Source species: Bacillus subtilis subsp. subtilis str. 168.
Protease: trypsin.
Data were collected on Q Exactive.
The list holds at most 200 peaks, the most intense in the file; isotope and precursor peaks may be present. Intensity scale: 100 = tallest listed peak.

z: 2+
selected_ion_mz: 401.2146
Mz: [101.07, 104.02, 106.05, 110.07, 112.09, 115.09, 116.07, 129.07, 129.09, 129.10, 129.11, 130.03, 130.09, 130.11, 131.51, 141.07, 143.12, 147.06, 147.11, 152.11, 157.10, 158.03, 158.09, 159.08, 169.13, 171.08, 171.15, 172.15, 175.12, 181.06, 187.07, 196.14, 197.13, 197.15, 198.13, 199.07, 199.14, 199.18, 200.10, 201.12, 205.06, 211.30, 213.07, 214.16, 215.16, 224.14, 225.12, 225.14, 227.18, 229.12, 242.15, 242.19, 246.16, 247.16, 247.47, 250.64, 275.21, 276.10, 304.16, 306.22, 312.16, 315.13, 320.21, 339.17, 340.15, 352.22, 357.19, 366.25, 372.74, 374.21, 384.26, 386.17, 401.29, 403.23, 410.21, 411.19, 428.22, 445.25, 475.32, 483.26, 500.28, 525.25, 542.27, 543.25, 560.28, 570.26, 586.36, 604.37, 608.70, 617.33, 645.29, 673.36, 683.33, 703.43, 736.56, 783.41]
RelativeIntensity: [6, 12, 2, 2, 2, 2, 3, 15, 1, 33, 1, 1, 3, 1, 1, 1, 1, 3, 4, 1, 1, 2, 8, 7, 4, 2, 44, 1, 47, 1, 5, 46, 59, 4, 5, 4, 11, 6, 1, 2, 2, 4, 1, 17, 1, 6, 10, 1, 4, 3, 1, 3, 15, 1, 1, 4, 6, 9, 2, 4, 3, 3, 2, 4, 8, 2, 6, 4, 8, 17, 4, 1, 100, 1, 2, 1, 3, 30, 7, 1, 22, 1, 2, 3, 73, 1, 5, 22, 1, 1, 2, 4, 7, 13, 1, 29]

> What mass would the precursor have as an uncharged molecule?
800.415 Da, i.e. (m/z − 1.00728) × 2.

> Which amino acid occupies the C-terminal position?
Residue: arginine (R).

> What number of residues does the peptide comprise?
It has 7 residues.

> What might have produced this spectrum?
* QIDAQAR (confidence 0.99)

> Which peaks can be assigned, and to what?
y5 at 560.28, y1 at 175.12, y4 at 445.25, a2 at 214.16, y3 at 374.21, y2 at 246.16, b2-NH3 at 225.12, b3-NH3 at 340.15, y1-NH3 at 158.09, b2-H2O at 224.14, a1 at 101.07, y3-NH3 at 357.19, y6 at 673.36, b3-H2O at 339.17, y5-NH3 at 543.25, y4-NH3 at 428.22, DAQ internal at 315.13, Imm-R-NH3 at 112.09, b4-H2O at 410.21, y5-H2O at 542.27, DAQA internal at 386.17, b2 at 242.15, y2 isotope at 247.16, Imm-R at 129.11, b4-NH3 at 411.19, a2 isotope at 215.16, b2-H2O isotope at 225.14

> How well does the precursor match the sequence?
The calculated m/z is 401.2143, so the error is +0.7 ppm.

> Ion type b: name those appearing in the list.
b2.